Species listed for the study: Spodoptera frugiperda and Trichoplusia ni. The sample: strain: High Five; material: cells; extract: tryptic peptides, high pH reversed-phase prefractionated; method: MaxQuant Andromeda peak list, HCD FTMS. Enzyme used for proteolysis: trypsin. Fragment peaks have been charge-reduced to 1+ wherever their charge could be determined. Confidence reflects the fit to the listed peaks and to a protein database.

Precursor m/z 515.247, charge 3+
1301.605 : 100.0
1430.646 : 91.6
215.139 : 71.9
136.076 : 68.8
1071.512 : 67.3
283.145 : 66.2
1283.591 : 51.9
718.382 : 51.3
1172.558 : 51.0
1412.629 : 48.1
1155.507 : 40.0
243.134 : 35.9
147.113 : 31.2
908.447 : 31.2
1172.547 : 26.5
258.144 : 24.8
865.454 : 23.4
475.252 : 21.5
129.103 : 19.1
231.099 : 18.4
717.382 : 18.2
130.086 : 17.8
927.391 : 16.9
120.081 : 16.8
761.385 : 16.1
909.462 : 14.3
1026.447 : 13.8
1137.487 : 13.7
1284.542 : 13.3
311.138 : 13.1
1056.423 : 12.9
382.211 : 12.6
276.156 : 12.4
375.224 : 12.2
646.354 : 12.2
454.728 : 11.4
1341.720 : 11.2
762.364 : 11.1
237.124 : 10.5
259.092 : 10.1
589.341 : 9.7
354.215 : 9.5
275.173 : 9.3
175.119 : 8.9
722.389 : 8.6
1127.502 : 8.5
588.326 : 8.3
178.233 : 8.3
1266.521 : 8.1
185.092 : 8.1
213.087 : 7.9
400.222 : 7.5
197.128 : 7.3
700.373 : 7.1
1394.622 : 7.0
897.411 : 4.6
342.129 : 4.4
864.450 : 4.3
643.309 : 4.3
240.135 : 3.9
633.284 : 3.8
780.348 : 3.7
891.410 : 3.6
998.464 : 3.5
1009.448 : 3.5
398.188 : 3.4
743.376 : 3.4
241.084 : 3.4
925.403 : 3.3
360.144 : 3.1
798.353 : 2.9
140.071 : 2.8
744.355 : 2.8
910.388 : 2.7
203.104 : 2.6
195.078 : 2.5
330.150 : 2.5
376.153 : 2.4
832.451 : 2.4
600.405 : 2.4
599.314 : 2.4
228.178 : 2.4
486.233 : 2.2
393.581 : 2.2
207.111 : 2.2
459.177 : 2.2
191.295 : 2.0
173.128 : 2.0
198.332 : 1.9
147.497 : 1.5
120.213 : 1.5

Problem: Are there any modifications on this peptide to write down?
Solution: Nope.

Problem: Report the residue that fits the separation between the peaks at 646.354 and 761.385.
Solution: Here the gap is 115.031, a match for aspartate (D) with its residue mass of 115.027.

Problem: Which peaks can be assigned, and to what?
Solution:
m/z 147.113: y1
m/z 276.156: y2
m/z 375.224: y3
m/z 646.354: y5
m/z 761.385: y6
m/z 908.447: y7
m/z 454.728: y7++
m/z 1071.512: y8
m/z 1172.558: y9
m/z 1301.605: y10
m/z 1430.646: y11
m/z 243.134: b2
m/z 129.103: y1-H2O
m/z 130.086: y1-NH3
m/z 258.144: y2-H2O
m/z 743.376: y6-H2O
m/z 744.355: y6-NH3
m/z 1283.591: y10-H2O
m/z 1412.629: y11-H2O
m/z 215.139: a2
m/z 203.104: internal ET-CO
m/z 213.087: internal ET-H2O
m/z 231.099: internal ET
m/z 241.084: internal EE-H2O
m/z 259.092: internal EE
m/z 283.145: internal YF-CO
m/z 311.138: internal YF
m/z 342.129: internal EET-H2O
m/z 360.144: internal EET
m/z 486.233: internal DRDV
m/z 120.081: imm(F)
m/z 136.076: imm(Y)

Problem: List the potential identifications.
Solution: LEETYFDRDVEK - 99%

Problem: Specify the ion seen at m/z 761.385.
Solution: For m/z 761.385, the assignment is y6: the last 6 residues (DRDVEK), charge 1+.

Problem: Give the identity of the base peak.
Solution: Identity of m/z 1301.605: y10 - the last 10 residues (ETYFDRDVEK), charge 1+.